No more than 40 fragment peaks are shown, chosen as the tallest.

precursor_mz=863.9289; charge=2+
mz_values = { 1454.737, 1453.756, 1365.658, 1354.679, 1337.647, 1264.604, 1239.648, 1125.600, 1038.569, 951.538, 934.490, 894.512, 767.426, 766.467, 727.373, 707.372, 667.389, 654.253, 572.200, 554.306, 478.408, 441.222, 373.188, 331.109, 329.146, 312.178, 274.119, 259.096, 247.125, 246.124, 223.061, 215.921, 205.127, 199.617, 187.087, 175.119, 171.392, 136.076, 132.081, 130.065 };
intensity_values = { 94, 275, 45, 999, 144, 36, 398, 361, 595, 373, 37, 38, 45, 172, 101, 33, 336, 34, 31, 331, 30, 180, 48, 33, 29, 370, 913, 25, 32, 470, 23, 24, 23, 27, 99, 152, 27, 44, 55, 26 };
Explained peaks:
175.119 y1
312.178 y2
441.222 y3
554.306 y4
667.389 y5
766.467 y6
894.512 y7
951.538 y8
1038.569 y9
1125.600 y10
1239.648 y11
1354.679 y12
1453.756 y13
727.373 y13 2+
274.119 b2
373.188 b3
1337.647 y12-NH3
246.124 a2
329.146 internal-VDN
Likeliest peptide: SWVDNSSGQVILEHR [very high, 99%]
Formula: C74H115N23O25; Theoretical neutral mass: 1725.8434 Da; Intensity explained: 88%; From protein: 1-acylglycerol-3-phosphate O-acyltransferase ABHD5 (LOC113503193, A0A7E5WKH5); Species: Trichoplusia ni; Measured neutral mass: 1725.843 Da

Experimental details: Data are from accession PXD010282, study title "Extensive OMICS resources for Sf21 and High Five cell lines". Organisms in this study: Spodoptera frugiperda and Trichoplusia ni. Experimental condition: strain: High Five; material: cells; extract: tryptic peptides, high pH reversed-phase prefractionated; method: MaxQuant Andromeda peak list, HCD FTMS. The proteins underwent trypsin digestion. Peaks come from MaxQuant's processed lists, in which most multiply charged fragments are given as 1+.